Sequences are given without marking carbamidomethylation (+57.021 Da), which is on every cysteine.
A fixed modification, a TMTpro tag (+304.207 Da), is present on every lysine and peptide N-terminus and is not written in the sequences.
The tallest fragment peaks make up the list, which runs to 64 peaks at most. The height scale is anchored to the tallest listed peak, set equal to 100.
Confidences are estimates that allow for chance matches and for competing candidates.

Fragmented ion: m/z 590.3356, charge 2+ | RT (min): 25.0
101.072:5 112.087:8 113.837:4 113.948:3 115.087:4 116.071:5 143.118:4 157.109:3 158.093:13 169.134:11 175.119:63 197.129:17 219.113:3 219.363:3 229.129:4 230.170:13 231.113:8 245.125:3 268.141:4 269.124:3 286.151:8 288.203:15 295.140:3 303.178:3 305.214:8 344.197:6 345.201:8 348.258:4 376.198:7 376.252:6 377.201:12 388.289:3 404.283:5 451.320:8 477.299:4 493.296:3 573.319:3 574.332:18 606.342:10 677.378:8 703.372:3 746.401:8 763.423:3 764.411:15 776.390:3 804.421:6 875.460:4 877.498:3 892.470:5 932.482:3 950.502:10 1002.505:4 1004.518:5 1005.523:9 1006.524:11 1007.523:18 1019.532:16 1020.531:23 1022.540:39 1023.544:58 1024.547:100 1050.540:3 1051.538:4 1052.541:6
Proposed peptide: ATEASLQR
Reliability: 99%
Alternative assignments: none
Elemental formula: C43[13C]7H87N13[15N]2O17
Calculated mass: 1178.6580 Da
Intensity explained: 29%
Order not shown by the fragments: none
Matched peaks: 175.12 is y1, 574.33 is y5, 764.41 is b5, 158.09 is y1-NH3, 606.34 is b3, 677.38 is b4, 746.40 is b5-H2O, 112.09 is imm. R-NH3, 305.21 is cleaved tag, 286.15 is y2-NH3, 804.42 is y7, 376.25 is b1, 101.07 is imm. Q, 477.30 is b2, 348.26 is a1, 303.18 is y2, 157.11 is y1-H2O, 877.50 is b6, 703.37 is y6

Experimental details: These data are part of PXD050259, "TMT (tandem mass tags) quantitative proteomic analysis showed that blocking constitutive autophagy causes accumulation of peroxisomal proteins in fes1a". The material is from Arabidopsis thaliana. Conditions of this sample: material: seedlings; medium: MS solid medium. Enzyme: trypsin. Mass spectrometer: Q Exactive HF. Fragmentation method: HCD.